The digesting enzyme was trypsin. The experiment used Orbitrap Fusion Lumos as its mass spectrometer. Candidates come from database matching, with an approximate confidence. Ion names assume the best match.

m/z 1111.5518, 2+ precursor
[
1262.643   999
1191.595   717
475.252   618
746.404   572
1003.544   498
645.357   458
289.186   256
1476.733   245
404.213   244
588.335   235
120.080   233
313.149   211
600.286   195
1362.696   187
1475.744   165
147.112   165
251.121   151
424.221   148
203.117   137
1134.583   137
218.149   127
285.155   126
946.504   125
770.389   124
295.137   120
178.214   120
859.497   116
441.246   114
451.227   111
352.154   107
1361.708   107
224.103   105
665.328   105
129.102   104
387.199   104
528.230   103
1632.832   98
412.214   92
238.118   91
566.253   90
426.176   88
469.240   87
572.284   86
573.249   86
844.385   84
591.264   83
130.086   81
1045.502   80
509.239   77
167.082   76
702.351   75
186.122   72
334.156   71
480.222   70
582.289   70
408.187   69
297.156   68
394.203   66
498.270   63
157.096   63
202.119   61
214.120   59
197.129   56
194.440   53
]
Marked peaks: y14 at 1262.643; y13 at 1191.595; y5 at 475.252; y8 at 746.404; y11 at 1003.544; y7 at 645.357; y3 at 289.186; y4 at 404.213; y6 at 588.335; F immonium at 120.080; internal GPSA at 313.149; y16 at 1475.744; y1 at 147.112; a2 at 251.121; y12 at 1134.583; y2 at 218.149; internal NVA at 285.155; y9 at 859.497; y15 at 1361.708; y1-H2O at 129.102; b6-H2O at 573.249; b6 at 591.264; y1-NH3 at 130.086; internal VN-CO at 186.122; internal GV at 157.096; internal VN at 214.120
Proposed sequence: FMGPSAGVNVAGMGSLTGIADAAK - 99%
Modified residues: none
Formula: C95H156N26O31S2
Theoretical neutral mass: 2221.0871 Da
Precursor mass error: +0.9 ppm
Share of listed intensity explained: 64%
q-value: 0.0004
Neutral mass: 2221.089 Da